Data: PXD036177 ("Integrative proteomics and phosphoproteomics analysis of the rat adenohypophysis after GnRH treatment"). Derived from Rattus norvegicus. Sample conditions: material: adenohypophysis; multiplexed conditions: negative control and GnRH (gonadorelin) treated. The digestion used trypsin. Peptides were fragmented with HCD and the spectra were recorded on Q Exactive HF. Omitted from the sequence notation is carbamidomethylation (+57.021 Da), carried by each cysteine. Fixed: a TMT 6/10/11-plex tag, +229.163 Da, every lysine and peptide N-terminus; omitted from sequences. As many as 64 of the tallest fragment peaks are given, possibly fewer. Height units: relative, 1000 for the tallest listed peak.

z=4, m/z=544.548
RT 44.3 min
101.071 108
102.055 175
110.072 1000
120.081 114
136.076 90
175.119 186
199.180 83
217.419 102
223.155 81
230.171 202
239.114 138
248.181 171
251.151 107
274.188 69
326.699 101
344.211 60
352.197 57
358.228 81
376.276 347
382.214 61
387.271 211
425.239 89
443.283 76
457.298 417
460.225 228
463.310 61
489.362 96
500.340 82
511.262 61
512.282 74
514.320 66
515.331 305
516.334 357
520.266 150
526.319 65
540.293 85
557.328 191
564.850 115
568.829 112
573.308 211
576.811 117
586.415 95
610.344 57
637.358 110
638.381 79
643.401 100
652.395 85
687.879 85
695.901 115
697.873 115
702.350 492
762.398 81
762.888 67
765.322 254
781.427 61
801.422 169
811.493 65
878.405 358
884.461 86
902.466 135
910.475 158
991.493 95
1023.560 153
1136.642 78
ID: DDLEVTHLIEEHQLVR, 99%
Molecular formula: C92[13C]4H156N25[15N]O31
Theoretical neutral mass: 2174.1534 Da
Explained intensity: 60%
Bond coverage: 14 of 15
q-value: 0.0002
From protein: Ro60, Y RNA binding protein (Ro60, A0ABK0LK12)
Measured neutral mass: 2174.163 Da
Ions assigned:
101.07  immonium Q
102.06  immonium E
110.07  immonium H
175.12  y1
223.16  int. HL-CO
230.17  tag ion
239.11  int. TH
251.15  int. HL
274.19  y2
326.70  y5^2
352.20  int. THL
382.21  y6-H2O^2
387.27  y3
425.24  y10^3
460.23  b2
511.26  b7-H2O^2
512.28  y8^2
515.33  y4
520.27  b7^2
540.29  precursor-NH3^4
568.83  y9^2
573.31  b3
576.81  b8^2
637.36  y10^2
652.40  y5
687.88  y11^2
697.87  b10^2
702.35  b4
762.40  b11^2
781.43  y6
801.42  b5
884.46  b6-H2O
902.47  b6
910.48  y7
1023.56  y8
1136.64  y9